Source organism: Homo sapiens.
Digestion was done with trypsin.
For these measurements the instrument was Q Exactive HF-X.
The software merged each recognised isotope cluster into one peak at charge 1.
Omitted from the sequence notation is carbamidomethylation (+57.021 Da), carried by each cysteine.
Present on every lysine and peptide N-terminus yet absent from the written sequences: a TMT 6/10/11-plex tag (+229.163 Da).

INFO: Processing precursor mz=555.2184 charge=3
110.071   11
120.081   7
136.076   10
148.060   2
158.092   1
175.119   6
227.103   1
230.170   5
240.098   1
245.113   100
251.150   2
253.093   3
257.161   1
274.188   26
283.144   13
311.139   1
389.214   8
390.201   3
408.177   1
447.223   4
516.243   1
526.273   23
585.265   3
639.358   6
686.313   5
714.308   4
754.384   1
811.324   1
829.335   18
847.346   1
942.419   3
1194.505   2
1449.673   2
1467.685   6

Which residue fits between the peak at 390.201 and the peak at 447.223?
For a gap of 57.022, the match is glycine (G), with residue mass 57.021.

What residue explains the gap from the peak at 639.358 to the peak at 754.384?
The observed gap, 115.026, agrees with the residue mass of aspartate (D), 115.027.

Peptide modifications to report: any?
Yes. Present: phosphorylation on S3 and phosphorylation on S4.

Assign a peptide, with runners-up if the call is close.
1. CGS[+79.9663]S[+79.9663]EDLHDVR: 0.99

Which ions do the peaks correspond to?
y1 175.119, y2 274.188, y3 389.214, y4 526.273, y5 639.358, y6 754.384, b1 390.201, b2 447.223, y1-NH3 158.092, y2-NH3 257.161, b3-H3PO4 516.243, imm. H 110.071, cleaved tag 230.170

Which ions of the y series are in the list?
y1, y2, y3, y4, y5 and y6.

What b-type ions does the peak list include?
b1 and b2.

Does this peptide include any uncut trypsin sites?
Missed sites: 0.

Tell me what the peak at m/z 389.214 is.
That peak, m/z 389.214, is y3: the last 3 residues (DVR), charge 1+.